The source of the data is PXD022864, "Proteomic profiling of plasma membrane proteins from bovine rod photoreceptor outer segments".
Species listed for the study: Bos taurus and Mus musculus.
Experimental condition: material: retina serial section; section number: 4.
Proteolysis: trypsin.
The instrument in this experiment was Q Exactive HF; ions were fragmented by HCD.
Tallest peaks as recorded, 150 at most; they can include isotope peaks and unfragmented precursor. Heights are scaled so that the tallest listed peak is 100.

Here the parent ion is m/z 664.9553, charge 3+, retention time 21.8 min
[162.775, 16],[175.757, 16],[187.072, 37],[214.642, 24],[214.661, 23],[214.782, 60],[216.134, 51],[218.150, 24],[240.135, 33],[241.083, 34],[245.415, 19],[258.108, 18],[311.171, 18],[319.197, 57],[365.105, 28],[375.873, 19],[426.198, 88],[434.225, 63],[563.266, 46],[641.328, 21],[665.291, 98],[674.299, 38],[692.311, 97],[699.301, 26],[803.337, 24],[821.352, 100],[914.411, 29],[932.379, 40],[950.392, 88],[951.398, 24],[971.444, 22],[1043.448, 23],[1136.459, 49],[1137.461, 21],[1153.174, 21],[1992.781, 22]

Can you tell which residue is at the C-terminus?
Lysine (K).

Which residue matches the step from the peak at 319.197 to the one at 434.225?
Gap of 115.028 observed, consistent with residue mass 115.027 for aspartate (D).

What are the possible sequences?
SKPAAADSEGEEEEEDTAK
Confidence: near certain

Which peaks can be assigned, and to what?
internal AD 187.072, b(2) 216.134, y(2) 218.150, internal PAA 240.135, internal AAD 258.108, internal PAAA 311.171, y(3) 319.197, internal PAAAD 426.198, y(4) 434.225, y(5) 563.266, b(7) 641.328, y(6)-H2O 674.299, y(6) 692.311, y(7)-H2O 803.337, y(7) 821.352, b(10) 914.411, y(8)-H2O 932.379, y(8) 950.392, y(8)+i 951.398, y(10) 1136.459, y(10)+i 1137.461

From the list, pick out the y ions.
y2, y3, y4, y5, y6, y7, y8 and y10.

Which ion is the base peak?
What appears at m/z 821.352 is y(7), namely the last 7 residues (EEEDTAK), charge 1+.

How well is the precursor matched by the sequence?
Theory gives m/z 664.9554; the error is then -0.1 ppm.

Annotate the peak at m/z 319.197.
The ion y(3) accounts for m/z 319.197: the last 3 residues (TAK), charge 1+.